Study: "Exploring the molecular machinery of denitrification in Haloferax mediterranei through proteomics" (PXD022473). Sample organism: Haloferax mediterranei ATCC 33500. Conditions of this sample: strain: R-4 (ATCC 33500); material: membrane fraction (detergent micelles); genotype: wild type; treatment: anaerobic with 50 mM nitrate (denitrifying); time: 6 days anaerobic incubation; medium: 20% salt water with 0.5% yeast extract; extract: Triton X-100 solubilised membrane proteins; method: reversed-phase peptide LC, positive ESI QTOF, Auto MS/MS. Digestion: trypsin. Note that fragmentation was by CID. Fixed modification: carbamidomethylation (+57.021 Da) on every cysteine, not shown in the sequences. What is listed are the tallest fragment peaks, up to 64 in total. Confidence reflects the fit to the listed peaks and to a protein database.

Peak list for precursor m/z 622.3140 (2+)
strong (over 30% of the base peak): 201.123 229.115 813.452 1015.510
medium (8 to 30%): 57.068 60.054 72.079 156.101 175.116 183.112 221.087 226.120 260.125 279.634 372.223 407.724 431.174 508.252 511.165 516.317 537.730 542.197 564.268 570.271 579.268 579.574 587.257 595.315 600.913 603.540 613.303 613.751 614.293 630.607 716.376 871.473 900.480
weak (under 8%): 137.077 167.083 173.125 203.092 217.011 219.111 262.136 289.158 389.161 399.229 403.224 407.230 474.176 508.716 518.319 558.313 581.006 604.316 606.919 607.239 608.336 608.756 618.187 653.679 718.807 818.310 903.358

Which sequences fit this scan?
1) DIDSPAEIEVR (high)

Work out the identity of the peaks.
72.079 (V immonium) | 175.116 (y1) | 201.123 (a2) | 229.115 (b2) | 403.224 (y3) | 407.230 (y7++) | 431.174 (b4) | 508.252 (y9++) | 516.317 (y4) | 613.303 (precursor-H2O++) | 813.452 (y7) | 900.480 (y8) | 1015.510 (y9)

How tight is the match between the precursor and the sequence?
That is an error of +3.4 ppm, since the calculated m/z is 622.3119.

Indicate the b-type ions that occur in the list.
b2 and b4.

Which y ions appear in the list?
y1, y3, y4, y7, y8 and y9.

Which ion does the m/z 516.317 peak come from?
m/z 516.317 corresponds to y4, i.e. the last 4 residues (IEVR), charge 1+.